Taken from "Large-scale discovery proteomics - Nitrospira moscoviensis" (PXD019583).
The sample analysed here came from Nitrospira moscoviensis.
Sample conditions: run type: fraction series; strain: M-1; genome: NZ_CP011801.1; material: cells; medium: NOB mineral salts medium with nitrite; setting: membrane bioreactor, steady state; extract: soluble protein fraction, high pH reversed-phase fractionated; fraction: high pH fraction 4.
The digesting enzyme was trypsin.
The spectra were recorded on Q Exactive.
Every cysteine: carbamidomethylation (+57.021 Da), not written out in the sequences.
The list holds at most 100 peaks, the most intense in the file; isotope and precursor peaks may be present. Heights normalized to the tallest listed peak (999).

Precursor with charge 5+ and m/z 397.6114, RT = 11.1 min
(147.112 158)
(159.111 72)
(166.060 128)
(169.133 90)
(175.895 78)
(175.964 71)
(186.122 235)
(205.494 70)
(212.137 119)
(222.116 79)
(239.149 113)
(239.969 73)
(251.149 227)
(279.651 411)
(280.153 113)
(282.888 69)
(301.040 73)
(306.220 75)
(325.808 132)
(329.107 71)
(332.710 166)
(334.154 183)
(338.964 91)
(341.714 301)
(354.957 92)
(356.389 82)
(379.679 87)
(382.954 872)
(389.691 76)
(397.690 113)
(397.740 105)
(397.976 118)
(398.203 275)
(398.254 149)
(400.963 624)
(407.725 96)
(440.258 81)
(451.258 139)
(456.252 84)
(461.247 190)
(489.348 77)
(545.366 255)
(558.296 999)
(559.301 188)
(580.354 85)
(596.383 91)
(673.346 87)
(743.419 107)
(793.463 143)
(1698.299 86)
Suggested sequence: M(ox)KN(deam)GSVVRPSPAGKPGGATR
Confidence in the match: 80%
Measured neutral mass: 1983.021 Da
Explained peaks: 212.137 -> b2-CH4SO; 222.116 -> y5-H2O++; 279.651 -> y6++; 280.153 -> y6++ isotope; 407.725 -> y9++; 440.258 -> int. VRPS; 456.252 -> y10++; 461.247 -> y5; 558.296 -> y6; 559.301 -> y6 isotope; 743.419 -> y8